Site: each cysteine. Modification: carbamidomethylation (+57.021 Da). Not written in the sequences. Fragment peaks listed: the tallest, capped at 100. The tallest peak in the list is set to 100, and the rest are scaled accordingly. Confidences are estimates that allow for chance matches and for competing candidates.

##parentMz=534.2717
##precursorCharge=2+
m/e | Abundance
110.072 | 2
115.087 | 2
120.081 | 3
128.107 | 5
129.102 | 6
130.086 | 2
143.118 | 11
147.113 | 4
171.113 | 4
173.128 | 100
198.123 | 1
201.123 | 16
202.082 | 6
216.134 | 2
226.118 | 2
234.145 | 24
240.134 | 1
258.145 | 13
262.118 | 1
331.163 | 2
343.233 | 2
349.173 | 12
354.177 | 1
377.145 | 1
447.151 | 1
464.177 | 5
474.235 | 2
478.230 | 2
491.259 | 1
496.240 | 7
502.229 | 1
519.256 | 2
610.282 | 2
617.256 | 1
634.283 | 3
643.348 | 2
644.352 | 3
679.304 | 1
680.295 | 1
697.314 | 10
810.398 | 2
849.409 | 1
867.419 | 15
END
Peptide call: SIGISNFN[+0.9840]SK (firm, 99%)
PTMs: deamidation on N8
Calculated mass: 1066.5295 Da
Intensity explained: 89%
Backbone bonds with an ion: 8 of 9
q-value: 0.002
Interpreted peaks:
  173.128 a2
  234.145 y2
  201.123 b2
  867.419 y8
  258.145 b3
  349.173 y3
  143.118 internal-IG-CO
  697.314 y6
  496.240 y4
  202.082 internal-SN
  129.102 y1-H2O
  464.177 internal-SNFN[+0.9840]
  171.113 internal-IG
  147.113 y1
  120.081 Imm-F
  610.282 y5
  216.134 y2-H2O
  130.086 y1-NH3
  478.230 y4-H2O
  810.398 y7
  331.163 y3-H2O
  679.304 y6-H2O
  680.295 y6-NH3
  849.409 y8-H2O
  262.118 internal-NF
  240.134 b3-H2O
  377.145 internal-NFN[+0.9840]

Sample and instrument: Species in the dataset: Spodoptera frugiperda and Trichoplusia ni. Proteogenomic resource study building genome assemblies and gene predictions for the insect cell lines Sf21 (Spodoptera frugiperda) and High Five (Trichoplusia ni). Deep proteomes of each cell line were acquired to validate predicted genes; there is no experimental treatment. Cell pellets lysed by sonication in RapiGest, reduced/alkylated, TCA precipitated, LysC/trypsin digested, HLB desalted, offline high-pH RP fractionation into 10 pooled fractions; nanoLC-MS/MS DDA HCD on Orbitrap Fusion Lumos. The sample: strain: Sf21; material: cells; extract: tryptic peptides, high pH reversed-phase prefractionated; method: MaxQuant Andromeda peak list, HCD FTMS. Digestion enzyme: trypsin. Note that fragments of known charge are reported as if singly charged.